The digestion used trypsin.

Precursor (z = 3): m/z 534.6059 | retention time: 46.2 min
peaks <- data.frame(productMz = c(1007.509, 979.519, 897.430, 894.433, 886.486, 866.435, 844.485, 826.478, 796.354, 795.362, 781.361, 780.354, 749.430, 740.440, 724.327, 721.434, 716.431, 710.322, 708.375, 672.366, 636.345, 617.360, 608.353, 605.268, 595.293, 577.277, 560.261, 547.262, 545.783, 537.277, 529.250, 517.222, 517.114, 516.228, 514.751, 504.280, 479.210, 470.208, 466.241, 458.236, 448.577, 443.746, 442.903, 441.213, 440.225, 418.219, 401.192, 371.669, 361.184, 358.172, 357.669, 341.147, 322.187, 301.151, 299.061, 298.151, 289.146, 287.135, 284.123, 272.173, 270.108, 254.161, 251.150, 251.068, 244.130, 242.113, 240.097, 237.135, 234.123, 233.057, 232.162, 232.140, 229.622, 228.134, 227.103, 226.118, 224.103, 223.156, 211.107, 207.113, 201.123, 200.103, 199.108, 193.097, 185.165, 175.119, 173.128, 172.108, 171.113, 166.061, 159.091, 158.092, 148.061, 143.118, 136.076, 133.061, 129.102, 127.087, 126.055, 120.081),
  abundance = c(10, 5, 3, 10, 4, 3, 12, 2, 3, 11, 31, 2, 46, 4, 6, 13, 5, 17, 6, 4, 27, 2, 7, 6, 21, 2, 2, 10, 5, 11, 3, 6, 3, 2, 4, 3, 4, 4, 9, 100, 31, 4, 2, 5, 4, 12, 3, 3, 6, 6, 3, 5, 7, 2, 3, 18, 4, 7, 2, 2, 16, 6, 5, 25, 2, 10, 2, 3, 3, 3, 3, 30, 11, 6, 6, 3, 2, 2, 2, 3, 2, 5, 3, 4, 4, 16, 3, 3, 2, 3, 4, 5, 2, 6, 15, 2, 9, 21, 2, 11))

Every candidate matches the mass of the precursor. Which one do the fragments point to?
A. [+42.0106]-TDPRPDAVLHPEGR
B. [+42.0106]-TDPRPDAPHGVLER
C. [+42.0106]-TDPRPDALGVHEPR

A: [+42.0106]-TDPRPDAVLHPEGR.

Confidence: near certain
Fragment ions:
| m/z | ion |
|---|---|
| 158.092 | y(1)-NH3 |
| 175.119 | y(1) |
| 229.622 | y(4)(2+) |
| 232.140 | y(2) |
| 284.123 | internal PDA |
| 289.146 | y(5)-H2O(2+) |
| 298.151 | y(5)(2+) |
| 361.184 | y(3) |
| 440.225 | y(4)-H2O |
| 441.213 | y(4)-NH3 |
| 448.577 | y(12)(3+) |
| 458.236 | y(4) |
| 466.241 | internal DPRP |
| 537.277 | y(10)-NH3(2+) |
| 545.783 | y(10)(2+) |
| 577.277 | y(5)-H2O |
| 595.293 | y(5) |
| 636.345 | internal PRPDAV |
| 672.366 | y(12)(2+) |
| 708.375 | y(6) |
| 724.327 | b(6) |
| 795.362 | b(7) |
| 866.435 | a(8) |
| 894.433 | b(8) |
| 979.519 | a(9) |
| 1007.509 | b(9) |